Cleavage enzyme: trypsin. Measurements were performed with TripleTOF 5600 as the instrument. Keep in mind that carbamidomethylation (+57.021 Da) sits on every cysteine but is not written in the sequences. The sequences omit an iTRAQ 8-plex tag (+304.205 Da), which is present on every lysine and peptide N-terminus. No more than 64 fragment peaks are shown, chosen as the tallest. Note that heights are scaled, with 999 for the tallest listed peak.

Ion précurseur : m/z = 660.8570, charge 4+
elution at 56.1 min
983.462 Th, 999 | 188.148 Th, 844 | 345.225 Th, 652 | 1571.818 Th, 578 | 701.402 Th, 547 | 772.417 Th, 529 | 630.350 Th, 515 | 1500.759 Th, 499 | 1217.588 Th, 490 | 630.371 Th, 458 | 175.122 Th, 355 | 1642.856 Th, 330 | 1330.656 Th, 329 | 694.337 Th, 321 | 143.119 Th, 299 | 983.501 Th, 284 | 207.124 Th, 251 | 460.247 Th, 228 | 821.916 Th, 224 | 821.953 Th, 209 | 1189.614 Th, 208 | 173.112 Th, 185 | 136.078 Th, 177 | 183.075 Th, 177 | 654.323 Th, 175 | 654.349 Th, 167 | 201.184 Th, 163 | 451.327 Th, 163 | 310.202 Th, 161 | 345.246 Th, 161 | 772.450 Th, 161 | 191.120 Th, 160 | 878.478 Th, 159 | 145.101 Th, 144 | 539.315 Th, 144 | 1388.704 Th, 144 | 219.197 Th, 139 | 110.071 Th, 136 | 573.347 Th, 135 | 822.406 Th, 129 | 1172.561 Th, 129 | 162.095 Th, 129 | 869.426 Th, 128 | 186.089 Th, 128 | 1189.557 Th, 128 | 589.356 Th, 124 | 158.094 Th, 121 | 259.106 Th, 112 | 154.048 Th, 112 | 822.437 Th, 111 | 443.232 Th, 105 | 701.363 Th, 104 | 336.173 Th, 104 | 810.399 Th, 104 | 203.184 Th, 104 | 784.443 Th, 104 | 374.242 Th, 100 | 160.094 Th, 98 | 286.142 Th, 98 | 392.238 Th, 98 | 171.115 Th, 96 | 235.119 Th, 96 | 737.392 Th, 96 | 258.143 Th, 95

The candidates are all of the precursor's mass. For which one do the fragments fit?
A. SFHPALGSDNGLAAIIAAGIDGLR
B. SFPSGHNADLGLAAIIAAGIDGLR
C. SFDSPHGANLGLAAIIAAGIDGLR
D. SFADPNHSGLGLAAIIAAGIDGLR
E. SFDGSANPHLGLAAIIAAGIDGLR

Result: E, SFDGSANPHLGLAAIIAAGIDGLR.

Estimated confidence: 99%
Ion assignments: immonium H at 110.07 | y1-NH3 at 158.09 | y3++ at 173.11 | y1 at 175.12 | internal PH-CO at 207.12 | internal PH at 235.12 | y3 at 345.23 | b1 at 392.24 | y4-NH3 at 443.23 | y4 at 460.25 | b2 at 539.32 | y6 at 630.35 | b3 at 654.35 | b11++ at 694.34 | y7 at 701.40 | y8 at 772.42 | y16-NH3++ at 772.45 | b14++ at 821.92 | b6 at 869.43 | b15++ at 878.48 | b7 at 983.46 | b9 at 1217.59 | b10 at 1330.66 | b12 at 1500.76 | b13 at 1571.82 | b14 at 1642.86